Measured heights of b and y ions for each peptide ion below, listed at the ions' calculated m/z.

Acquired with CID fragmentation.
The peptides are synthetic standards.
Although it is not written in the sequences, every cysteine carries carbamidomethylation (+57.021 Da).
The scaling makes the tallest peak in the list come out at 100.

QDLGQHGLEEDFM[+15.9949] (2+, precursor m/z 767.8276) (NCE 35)
244.093 ... 2.9 <b2>
313.122 ... 42.2 <y2>
340.162 ... 3.2 <b6(2+)>
357.177 ... 5.0 <b3>
414.198 ... 2.1 <b4>
425.214 ... 0.5 <b8(2+)>
428.149 ... 17.6 <y3>
497.203 ... 2.4 <y8(2+)>
542.257 ... 6.7 <b5>
554.257 ... 3.7 <b10(2+)>
557.191 ... 24.3 <y4>
561.232 ... 0.7 <y9(2+)>
589.743 ... 100.0 <y10(2+)>
611.770 ... 12.8 <b11(2+)>
646.285 ... 13.0 <y11(2+)>
679.316 ... 8.6 <b6>
685.305 ... 32.9 <b12(2+)>
686.234 ... 20.0 <y5>
703.798 ... 17.7 <y12(2+)>
736.337 ... 13.5 <b7>
799.318 ... 3.0 <y6>
849.421 ... 21.7 <b8>
856.339 ... 10.8 <y7>
978.464 ... 29.4 <b9>
993.398 ... 16.1 <y8>
1107.506 ... 31.9 <b10>
1121.457 ... 1.9 <y9>
1178.478 ... 30.0 <y10>
1222.533 ... 31.7 <b11>
1291.562 ... 11.6 <y11>
1369.602 ... 34.1 <b12>
1406.589 ... 0.9 <y12>

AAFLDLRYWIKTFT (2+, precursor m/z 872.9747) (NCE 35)
267.134 ... 0.4 <y2>
290.150 ... 2.4 <b3>
368.182 ... 1.2 <y3>
394.227 ... 0.1 <b7(2+)>
403.234 ... 1.2 <b4>
475.758 ... 0.3 <b8(2+)>
479.755 ... 0.7 <y7(2+)>
496.277 ... 17.0 <y4>
518.261 ... 3.7 <b5>
557.806 ... 0.5 <y8(2+)>
568.798 ... 2.2 <b9(2+)>
609.361 ... 7.2 <y5>
625.340 ... 2.6 <b10(2+)>
631.345 ... 1.6 <b6>
671.861 ... 1.1 <y10(2+)>
689.388 ... 2.4 <b11(2+)>
728.403 ... 2.1 <y11(2+)>
739.911 ... 54.6 <b12(2+)>
787.446 ... 12.9 <b7>
795.440 ... 5.1 <y6>
813.446 ... 35.3 <b13(2+)>
837.456 ... 1.3 <y13(2+)>
950.509 ... 13.4 <b8>
958.503 ... 3.4 <y7>
1114.604 ... 4.5 <y8>
1136.589 ... 39.9 <b9>
1227.688 ... 12.6 <y9>
1249.673 ... 100.0 <b10>
1342.715 ... 5.5 <y10>
1377.768 ... 31.1 <b11>
1455.799 ... 1.3 <y11>
1478.815 ... 0.9 <b12>
1602.868 ... 0.3 <y12>
1625.884 ... 0.1 <b13>
1673.905 ... 0.1 <y13>

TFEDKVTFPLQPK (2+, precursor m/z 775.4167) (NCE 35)
244.166 ... 20.9 <y2>
249.123 ... 8.2 <b2>
360.682 ... 0.4 <b6(2+)>
365.218 ... 0.4 <y6(2+)>
372.224 ... 5.0 <y3>
378.166 ... 4.7 <b3>
411.206 ... 1.2 <b7(2+)>
415.742 ... 0.1 <y7(2+)>
485.308 ... 3.4 <y4>
493.193 ... 12.5 <b4>
529.324 ... 7.0 <y9(2+)>
533.266 ... 2.9 <b9(2+)>
582.361 ... 71.3 <y5>
586.837 ... 18.9 <y10(2+)>
589.808 ... 1.1 <b10(2+)>
621.288 ... 15.1 <b5>
651.359 ... 13.6 <y11(2+)>
653.838 ... 3.5 <b11(2+)>
702.364 ... 18.1 <b12(2+)>
720.356 ... 53.5 <b6>
724.893 ... 6.2 <y12(2+)>
729.429 ... 41.9 <y6>
821.404 ... 21.2 <b7>
830.477 ... 100.0 <y7>
929.545 ... 70.8 <y8>
968.472 ... 40.7 <b8>
1057.641 ... 20.3 <y9>
1065.525 ... 1.4 <b9>
1172.667 ... 12.3 <y10>
1178.609 ... 7.6 <b10>
1301.710 ... 5.7 <y11>
1306.668 ... 50.2 <b11>
1403.721 ... 0.3 <b12>
1448.778 ... 0.4 <y12>

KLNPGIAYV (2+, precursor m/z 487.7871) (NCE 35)
227.145 ... 1.5 <b4(2+)>
242.186 ... 4.4 <b2>
281.150 ... 35.3 <y2>
312.197 ... 1.0 <b6(2+)>
347.716 ... 12.7 <b7(2+)>
352.187 ... 33.2 <y3>
356.229 ... 63.2 <b3>
429.248 ... 100.0 <b8(2+)>
453.282 ... 1.8 <b4>
465.271 ... 22.1 <y4>
510.303 ... 2.5 <b5>
522.292 ... 1.1 <y5>
619.345 ... 91.3 <y6>
623.388 ... 64.2 <b6>
694.425 ... 71.2 <b7>
733.388 ... 9.8 <y7>
846.472 ... 0.4 <y8>
857.488 ... 64.6 <b8>